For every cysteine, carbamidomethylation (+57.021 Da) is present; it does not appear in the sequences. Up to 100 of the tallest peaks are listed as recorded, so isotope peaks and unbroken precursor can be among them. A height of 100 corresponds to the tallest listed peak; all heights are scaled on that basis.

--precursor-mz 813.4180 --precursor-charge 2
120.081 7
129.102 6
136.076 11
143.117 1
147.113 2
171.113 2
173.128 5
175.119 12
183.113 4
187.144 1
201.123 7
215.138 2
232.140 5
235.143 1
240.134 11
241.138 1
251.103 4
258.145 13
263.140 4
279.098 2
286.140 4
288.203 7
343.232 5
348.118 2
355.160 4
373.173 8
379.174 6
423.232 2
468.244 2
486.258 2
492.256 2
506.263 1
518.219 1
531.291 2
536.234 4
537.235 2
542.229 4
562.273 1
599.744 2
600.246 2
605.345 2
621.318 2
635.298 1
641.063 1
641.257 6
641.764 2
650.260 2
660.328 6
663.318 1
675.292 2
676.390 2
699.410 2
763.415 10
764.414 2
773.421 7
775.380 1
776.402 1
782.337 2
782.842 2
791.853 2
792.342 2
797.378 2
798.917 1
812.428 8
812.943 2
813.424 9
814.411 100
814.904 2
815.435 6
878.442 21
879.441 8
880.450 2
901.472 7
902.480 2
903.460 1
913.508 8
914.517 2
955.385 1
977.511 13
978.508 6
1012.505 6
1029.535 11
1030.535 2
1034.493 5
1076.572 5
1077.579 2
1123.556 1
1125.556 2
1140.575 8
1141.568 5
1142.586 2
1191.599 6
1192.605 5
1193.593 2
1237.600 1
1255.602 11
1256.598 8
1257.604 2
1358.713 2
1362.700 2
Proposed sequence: ISGLDYVDSALLM(ox)GR
Confidence: 0.99
Modified residues: oxidation on M13; Elemental formula: C70H116N18O24S; Theoretical neutral mass: 1624.8131 Da; Matched intensity: 46%; Cleavages seen: 13 of 14; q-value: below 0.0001; Taxon: Homo sapiens; Neutral mass: 1624.821 Da; Order not shown by the fragments: I1-S2
Matched peaks:
y1 175.119
y2 232.140
y3 379.174
y4 492.256
y5 605.345
y6 676.390
y7 763.415
y8 878.442
y9 977.511
y10 1140.575
y11 1255.602
b2 201.123
b3 258.145
b5 486.258
y9-CH4SO 913.508
y10-CH4SO 1076.572
y10-NH3 1123.556
y10-NH3++ 562.273
y11-CH4SO 1191.599
y11-H2O 1237.600
b2-H2O 183.113
b3-H2O 240.134
b5-H2O 468.244
a2 173.128
GL-CO internal 143.117
GL internal 171.113
YV-CO internal 235.143
DY-CO internal 251.103
YV internal 263.140
DY internal 279.098
GLD internal 286.140
SGLD internal 373.173
imm(Y) 136.076
b3-H2O iso1 241.138
y7 iso1 764.414
y8 iso1 879.441
y8 iso2 880.450
y9-CH4SO iso1 914.517
y9 iso1 978.508
y10-CH4SO iso1 1077.579
y11-CH4SO iso1 1192.605
y11 iso1 1256.598
y11 iso2 1257.604

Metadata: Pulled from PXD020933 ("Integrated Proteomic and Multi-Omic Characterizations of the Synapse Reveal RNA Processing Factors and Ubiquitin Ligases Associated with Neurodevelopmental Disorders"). Species in the dataset: Homo sapiens and Mus musculus. Proteins were proteolysed with trypsin. The spectra come from Q Exactive, and fragmentation was by HCD.